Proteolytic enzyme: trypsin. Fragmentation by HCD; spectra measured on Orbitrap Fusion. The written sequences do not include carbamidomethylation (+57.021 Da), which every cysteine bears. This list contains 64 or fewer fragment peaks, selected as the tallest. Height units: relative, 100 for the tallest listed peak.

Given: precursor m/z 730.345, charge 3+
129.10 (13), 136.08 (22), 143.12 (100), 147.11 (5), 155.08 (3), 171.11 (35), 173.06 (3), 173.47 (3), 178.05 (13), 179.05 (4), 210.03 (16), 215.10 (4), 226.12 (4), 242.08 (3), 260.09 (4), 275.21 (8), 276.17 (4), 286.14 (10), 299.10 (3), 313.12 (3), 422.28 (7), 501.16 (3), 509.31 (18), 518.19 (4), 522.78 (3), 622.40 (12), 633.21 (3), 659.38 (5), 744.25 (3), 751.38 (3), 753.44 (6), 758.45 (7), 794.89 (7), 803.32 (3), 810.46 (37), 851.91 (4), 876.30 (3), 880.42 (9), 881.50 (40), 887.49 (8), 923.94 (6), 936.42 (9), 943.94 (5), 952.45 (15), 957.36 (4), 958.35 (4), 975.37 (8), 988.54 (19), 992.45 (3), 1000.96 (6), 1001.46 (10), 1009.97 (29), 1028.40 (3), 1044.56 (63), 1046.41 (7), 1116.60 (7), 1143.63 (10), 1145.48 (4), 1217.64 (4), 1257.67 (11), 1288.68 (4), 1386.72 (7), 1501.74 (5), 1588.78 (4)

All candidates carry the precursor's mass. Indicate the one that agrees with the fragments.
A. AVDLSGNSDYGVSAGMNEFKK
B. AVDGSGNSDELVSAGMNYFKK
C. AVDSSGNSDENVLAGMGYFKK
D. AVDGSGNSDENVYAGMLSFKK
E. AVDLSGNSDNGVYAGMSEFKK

D, i.e. AVDGSGNSDENVYAGMLSFKK. Matched b and y fragment ions: 7 for A, 17 for B, 7 for C, 27 for D and 7 for E.

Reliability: confident
Labelled peaks:
ion	m/z
y1-18	129.10
Y immonium	136.08
a2	143.12
y1	147.11
b2	171.11
internal DG	173.06
internal VD	215.10
internal DGS-18	242.08
internal DGS	260.09
y2	275.21
internal FK	276.17
b3	286.14
y3	422.28
y4	509.31
y9^2	522.78
y5	622.40
y13^2	751.38
y6	753.44
y14^2	794.89
b9	803.32
y7	810.46
y15^2	851.91
y16^2	880.42
y8	881.50
y17^2	923.94
y18-17^2	943.94
y18^2	952.45
y19-18^2	1000.96
y19-17^2	1001.46
y19^2	1009.97
b11-18	1028.40
y9	1044.56
b11	1046.41
y10	1143.63
b12	1145.48
y11	1257.67
y12	1386.72
y13	1501.74
y14	1588.78